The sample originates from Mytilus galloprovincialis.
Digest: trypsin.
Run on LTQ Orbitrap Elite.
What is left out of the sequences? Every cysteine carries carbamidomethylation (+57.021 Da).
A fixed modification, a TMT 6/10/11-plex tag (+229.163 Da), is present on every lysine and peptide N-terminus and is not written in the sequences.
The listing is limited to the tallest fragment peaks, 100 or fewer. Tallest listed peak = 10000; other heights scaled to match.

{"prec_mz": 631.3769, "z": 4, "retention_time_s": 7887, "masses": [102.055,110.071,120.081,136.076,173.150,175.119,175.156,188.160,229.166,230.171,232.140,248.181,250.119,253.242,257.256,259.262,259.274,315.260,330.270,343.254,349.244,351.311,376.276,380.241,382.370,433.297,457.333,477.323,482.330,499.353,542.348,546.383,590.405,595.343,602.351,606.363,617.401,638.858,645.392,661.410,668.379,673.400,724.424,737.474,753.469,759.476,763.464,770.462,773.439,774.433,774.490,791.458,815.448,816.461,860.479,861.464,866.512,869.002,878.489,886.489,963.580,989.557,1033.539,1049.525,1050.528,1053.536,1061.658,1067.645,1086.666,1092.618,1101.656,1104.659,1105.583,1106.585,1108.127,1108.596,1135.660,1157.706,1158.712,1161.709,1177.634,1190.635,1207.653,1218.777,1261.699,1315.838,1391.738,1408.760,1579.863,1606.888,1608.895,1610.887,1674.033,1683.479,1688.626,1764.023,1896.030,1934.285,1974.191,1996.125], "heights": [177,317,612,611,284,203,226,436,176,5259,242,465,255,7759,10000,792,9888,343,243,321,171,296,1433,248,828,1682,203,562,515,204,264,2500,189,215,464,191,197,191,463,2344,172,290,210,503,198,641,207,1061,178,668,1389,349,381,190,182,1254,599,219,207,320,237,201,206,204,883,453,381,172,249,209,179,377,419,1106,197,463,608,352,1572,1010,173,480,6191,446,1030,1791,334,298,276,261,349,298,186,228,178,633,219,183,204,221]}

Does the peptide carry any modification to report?
No, none to report.

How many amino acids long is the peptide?
16 residues long.

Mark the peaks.
imm E at 102.055; imm Y at 136.076; tag ion at 230.171; a1 at 315.260; b1 at 343.254; y1 at 376.276; y2 at 433.297; b2-NH3 at 482.330; b2 at 499.353; internal-PSK at 542.348; y3 at 546.383; b3-NH3 at 645.392; y4 at 661.410; a4 at 763.464; internal-PSKLD at 770.462; b4-H2O at 773.439; b4-NH3 at 774.433; y5 at 774.490; b4 at 791.458; b5-H2O at 860.479; b5-NH3 at 861.464; y12++ at 866.512; b5 at 878.489; b7 at 1092.618; b8-NH3 at 1190.635; b8 at 1207.653; y7 at 1218.777; y8 at 1315.838; b10 at 1391.738

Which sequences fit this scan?
IRYESLTDPSKLDLGK
Probability correct: 99%

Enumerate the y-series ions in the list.
y1, y2, y3, y4, y5, y7, y8 and y12.

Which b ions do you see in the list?
b1, b2, b4, b5, b7, b8 and b10.